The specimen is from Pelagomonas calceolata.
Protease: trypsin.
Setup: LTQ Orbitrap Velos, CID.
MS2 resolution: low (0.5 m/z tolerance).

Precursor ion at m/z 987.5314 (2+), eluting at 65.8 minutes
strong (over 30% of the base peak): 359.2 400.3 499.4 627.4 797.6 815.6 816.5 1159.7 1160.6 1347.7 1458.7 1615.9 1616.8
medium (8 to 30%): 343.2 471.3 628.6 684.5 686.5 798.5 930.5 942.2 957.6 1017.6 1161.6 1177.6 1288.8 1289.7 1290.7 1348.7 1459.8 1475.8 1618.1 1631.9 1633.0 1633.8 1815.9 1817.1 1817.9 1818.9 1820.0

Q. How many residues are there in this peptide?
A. Length: 16 residues.

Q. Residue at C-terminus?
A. Arginine [R].

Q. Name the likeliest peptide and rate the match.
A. [TMT6plex]-LGVQGLC[Carbamidomethyl]SDEVLDALR
Match confidence: confident, 99%

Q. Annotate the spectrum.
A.
359.2 → y3 +ALR
686.5 → y6 +VLD
815.6 → y7 +E
930.5 → y8 +D
1017.6 → y9 +S
1177.6 → y10 +C[Carbamidomethyl]
1290.7 → y11 +L
1347.7 → y12 +G
1475.8 → y13 +Q
1631.9 → y15 +GV
343.2 → b1 +[TMT6plex]-L
400.3 → b2 +G
499.4 → b3 +V
627.4 → b4 +Q
684.5 → b5 +G
797.6 → b6 +L
957.6 → b7 +C[Carbamidomethyl]
1159.7 → b9 +SD
1288.8 → b10 +E
1615.9 → b13 +VLD
1458.7 → y13-NH3
471.3 → a3
816.5 → y7 M+1
1160.6 → b9 M+1
1289.7 → b10 M+1
1348.7 → y12 M+1
1459.8 → y13-NH3 M+1
1616.8 → b13 M+1
1633.0 → y15 M+1